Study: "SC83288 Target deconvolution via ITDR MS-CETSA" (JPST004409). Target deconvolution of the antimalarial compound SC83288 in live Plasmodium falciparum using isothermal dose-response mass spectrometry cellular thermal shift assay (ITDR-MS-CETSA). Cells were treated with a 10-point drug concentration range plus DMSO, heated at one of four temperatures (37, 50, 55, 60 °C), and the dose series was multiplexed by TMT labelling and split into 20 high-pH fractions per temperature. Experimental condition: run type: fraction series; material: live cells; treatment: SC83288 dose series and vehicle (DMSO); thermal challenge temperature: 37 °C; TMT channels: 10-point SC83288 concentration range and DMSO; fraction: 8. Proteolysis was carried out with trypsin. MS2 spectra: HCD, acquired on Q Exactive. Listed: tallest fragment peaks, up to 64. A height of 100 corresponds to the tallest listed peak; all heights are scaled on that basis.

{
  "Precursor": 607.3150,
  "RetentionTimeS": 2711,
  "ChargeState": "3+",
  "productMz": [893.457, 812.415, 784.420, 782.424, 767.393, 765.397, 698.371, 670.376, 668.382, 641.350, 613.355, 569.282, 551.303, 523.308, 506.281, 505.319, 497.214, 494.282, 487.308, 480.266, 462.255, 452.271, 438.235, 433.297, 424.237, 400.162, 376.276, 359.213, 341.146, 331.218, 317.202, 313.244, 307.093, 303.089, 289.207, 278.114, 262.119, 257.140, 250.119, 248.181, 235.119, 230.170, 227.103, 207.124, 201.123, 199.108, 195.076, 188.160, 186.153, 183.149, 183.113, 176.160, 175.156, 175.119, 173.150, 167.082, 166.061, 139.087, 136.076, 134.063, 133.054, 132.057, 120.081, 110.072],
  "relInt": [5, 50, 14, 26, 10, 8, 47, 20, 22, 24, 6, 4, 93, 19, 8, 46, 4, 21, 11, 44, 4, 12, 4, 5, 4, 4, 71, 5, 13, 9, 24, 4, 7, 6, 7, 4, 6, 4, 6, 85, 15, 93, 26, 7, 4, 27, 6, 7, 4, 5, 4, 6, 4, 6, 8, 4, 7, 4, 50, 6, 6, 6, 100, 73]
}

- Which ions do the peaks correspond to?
  120.081 [F immonium]; 136.076 [Y immonium]; 199.108 [internal PE-28]; 227.103 [internal PE]; 230.170 [tag ion]; 250.119 [internal NY-28]; 262.119 [internal FN]; 278.114 [internal NY]; 289.207 [a1]; 317.202 [b1]; 341.146 [internal NPE]; 376.276 [y1]; 452.271 [a2]; 462.255 [b2-18]; 480.266 [b2]; 487.308 [y2-18]; 505.319 [y2]; 523.308 [a3]; 551.303 [b3]; 668.382 [y3]; 670.376 [a4]; 698.371 [b4]; 765.397 [y4-17]; 782.424 [y4]; 784.420 [a5]; 812.415 [b5]; 893.457 [y5-18]

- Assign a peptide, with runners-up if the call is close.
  {"[+229.1629]-SYAFNPENYEK[+229.1629]": 0.99}